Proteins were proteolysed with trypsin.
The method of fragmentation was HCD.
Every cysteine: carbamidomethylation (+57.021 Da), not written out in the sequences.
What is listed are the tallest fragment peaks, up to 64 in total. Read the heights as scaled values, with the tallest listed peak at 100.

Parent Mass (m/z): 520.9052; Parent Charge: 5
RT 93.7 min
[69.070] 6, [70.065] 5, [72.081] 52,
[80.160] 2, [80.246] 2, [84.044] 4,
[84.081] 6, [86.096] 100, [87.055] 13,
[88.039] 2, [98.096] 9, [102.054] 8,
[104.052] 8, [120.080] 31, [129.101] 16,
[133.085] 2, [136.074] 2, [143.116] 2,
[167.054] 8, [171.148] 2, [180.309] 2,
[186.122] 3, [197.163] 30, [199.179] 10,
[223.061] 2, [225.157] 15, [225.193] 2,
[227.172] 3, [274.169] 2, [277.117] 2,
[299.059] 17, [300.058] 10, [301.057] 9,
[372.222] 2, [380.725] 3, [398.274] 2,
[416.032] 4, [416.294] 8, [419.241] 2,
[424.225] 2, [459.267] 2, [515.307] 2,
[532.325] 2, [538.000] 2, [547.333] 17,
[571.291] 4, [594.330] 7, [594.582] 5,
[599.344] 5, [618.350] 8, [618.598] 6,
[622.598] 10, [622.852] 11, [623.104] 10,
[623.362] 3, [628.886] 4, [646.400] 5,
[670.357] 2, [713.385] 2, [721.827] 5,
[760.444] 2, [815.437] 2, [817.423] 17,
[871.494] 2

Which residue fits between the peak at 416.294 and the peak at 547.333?
Measured gap 131.039 versus residue mass 131.040: a match to methionine (M).

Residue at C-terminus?
Lysine (K)

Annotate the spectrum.
m/z 416.294: y3 +LRK
m/z 547.333: y4 +M
m/z 274.169: y4++
m/z 646.400: y5 +V
m/z 760.444: y6 +N
m/z 380.725: y6++
m/z 515.307: y9++ +LGV
m/z 628.886: y11++ +KV
m/z 538.000: y14+++ +ELL
m/z 227.172: b2 +II
m/z 599.344: b5 +RSE
m/z 713.385: b6 +N
m/z 871.494: b15++
m/z 129.101: y1-H2O
m/z 199.179: a2
m/z 277.117: int(FE)
m/z 398.274: int(KVLG)
m/z 72.081: V immonium
m/z 84.044: E-H2O immonium
m/z 84.081: K-NH3 immonium
m/z 86.096: L/I immonium
m/z 87.055: N immonium
m/z 102.054: E immonium
m/z 104.052: M immonium
m/z 120.080: F immonium

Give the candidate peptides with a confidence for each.
IIRSENFEELLKVLGVNVMLRK 99%

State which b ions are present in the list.
b2, b5, b6 and b15.